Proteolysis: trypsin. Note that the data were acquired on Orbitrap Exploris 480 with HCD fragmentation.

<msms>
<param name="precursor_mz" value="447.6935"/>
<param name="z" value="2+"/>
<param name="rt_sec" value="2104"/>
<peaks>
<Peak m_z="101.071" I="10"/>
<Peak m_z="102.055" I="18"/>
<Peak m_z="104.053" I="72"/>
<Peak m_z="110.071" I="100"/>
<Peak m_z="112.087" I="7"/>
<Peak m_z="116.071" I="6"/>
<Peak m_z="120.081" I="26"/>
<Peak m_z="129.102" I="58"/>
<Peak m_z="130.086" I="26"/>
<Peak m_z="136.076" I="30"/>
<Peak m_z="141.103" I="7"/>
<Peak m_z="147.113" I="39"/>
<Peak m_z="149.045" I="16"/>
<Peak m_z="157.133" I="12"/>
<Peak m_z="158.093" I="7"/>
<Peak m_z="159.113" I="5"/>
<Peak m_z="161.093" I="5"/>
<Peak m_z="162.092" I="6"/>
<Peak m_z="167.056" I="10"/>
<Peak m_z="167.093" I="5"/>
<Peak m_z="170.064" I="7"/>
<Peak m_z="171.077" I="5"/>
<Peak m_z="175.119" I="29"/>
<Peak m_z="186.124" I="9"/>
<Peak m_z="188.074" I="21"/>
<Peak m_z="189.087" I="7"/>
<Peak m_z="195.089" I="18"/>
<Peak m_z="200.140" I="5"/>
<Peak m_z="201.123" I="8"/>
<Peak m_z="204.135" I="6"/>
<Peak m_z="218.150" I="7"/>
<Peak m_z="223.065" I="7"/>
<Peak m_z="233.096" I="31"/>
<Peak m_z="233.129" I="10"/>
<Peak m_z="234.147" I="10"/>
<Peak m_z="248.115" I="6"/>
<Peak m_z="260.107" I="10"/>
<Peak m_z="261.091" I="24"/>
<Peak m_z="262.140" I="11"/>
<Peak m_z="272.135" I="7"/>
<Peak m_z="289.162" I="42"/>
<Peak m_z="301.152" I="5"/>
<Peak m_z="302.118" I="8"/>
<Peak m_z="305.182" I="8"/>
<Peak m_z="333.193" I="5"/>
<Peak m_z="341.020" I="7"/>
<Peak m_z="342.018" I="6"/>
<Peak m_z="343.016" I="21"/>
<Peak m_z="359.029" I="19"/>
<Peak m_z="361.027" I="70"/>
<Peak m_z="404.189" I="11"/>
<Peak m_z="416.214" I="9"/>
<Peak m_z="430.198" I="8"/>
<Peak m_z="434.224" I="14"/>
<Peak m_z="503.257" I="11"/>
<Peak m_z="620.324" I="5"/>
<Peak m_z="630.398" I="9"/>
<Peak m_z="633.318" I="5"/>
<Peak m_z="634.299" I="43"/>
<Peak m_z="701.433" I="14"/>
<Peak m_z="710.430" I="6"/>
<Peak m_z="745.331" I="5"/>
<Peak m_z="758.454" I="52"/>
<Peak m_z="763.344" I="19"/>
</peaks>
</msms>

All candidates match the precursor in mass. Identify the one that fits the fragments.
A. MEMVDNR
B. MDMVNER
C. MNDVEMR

A - MEMVDNR.

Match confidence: 99%
Fragment annotation: 175.12 is y1 +R, 289.16 is y2 +N, 404.19 is y3 +D, 503.26 is y4 +V, 634.30 is y5 +M, 763.34 is y6 +E, 261.09 is b2 +ME, 158.09 is y1-NH3, 272.14 is y2-NH3, 745.33 is y6-H2O, 233.10 is a2, 102.06 is imm. E, 104.05 is imm. M, 112.09 is imm. R-NH3